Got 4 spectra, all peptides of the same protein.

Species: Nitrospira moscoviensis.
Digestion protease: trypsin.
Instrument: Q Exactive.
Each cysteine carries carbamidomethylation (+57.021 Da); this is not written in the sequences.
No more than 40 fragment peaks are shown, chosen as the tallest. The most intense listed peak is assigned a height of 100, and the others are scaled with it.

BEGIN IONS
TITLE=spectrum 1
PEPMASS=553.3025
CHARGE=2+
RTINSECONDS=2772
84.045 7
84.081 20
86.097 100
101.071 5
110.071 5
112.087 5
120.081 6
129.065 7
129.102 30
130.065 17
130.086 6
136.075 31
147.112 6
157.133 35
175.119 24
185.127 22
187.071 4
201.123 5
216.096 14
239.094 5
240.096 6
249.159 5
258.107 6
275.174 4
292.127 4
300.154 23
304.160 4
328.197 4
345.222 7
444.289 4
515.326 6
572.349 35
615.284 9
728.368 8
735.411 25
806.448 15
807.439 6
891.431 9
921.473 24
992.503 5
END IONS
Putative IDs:
1. LADAYGAVGLR [99%]
Labelled peaks:
175.119,y1
345.222,y3
444.289,y4
515.326,y5
572.349,y6
735.411,y7
806.448,y8
921.473,y9
992.503,y10
185.127,b2
300.154,b3
328.197,y3-NH3
157.133,a2
101.071,GA-CO internal
129.065,GA internal
187.071,AD internal
258.107,ADA internal
292.127,AYG internal
86.097,immonium L/I
112.087,immonium R-NH3
136.075,immonium Y

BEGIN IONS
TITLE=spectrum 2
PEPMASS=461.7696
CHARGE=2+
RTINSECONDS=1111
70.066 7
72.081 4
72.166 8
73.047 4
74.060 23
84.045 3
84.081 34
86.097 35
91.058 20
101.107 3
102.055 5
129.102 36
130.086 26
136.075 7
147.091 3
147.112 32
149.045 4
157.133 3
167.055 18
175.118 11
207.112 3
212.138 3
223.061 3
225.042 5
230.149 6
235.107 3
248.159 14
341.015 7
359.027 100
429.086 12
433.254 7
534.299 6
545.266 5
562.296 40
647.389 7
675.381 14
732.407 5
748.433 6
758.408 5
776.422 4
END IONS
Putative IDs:
1. RLYELTK [98%]
Labelled peaks:
147.112,y1
248.159,y2
433.254,b3
562.296,b4
675.381,b5
776.422,b6
129.102,y1-H2O
130.086,y1-NH3
230.149,y2-H2O
545.266,b4-NH3
534.299,a4
647.389,a5
748.433,a6
74.060,immonium T
84.045,immonium E-H2O
84.081,immonium K-NH3
86.097,immonium L/I
101.107,immonium K
102.055,immonium E
136.075,immonium Y

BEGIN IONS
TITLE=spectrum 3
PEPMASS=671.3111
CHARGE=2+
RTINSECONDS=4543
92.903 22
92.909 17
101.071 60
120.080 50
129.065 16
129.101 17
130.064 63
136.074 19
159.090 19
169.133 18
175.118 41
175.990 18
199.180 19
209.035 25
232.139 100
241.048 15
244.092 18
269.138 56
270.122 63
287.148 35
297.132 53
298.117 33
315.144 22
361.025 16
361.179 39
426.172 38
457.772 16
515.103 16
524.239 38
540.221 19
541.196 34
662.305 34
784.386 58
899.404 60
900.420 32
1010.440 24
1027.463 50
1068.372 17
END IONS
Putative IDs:
1. QWQDLFYEGR [99%]
Labelled peaks:
175.118,y1
232.139,y2
361.179,y3
524.239,y4
784.386,y6
899.404,y7
1027.463,y8
315.144,b2
1010.440,y8-NH3
297.132,b2-H2O
298.117,b2-NH3
426.172,b3-NH3
540.221,b4-H2O
541.196,b4-NH3
101.071,a1
287.148,a2
662.305,precursor-H2O²⁺
244.092,QD internal
120.080,immonium F
136.074,immonium Y
159.090,immonium W

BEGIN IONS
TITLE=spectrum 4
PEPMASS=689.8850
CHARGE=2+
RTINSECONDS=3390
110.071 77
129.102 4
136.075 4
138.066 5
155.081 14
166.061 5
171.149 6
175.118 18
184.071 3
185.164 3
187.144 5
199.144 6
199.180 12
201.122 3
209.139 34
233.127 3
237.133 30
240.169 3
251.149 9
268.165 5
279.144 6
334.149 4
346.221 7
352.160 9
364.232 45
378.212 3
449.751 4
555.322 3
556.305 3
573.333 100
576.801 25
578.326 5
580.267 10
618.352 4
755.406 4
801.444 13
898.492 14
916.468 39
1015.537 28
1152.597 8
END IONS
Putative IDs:
1. IIHVDIDPTSIR [99%]
Labelled peaks:
175.118,y1
573.333,y5
801.444,y7
916.468,y8
1015.537,y9
1152.597,y10
576.801,y10²⁺
364.232,b3
578.326,b5
555.322,y5-H2O
556.305,y5-NH3
346.221,b3-H2O
199.180,a2
201.122,SI internal
209.139,HV-CO internal
237.133,HV internal
251.149,IH internal
352.160,HVD internal
110.071,immonium H

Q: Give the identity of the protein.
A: Acetolactate synthase (ilvI, A0A0K2G8J7).

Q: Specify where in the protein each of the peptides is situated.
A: IIHVDIDPTSIR (297-308), RLYELTK (378-384), QWQDLFYEGR (482-491), LADAYGAVGLR (506-516).

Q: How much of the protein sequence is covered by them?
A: Coverage: 40 of 591 residues, 7%.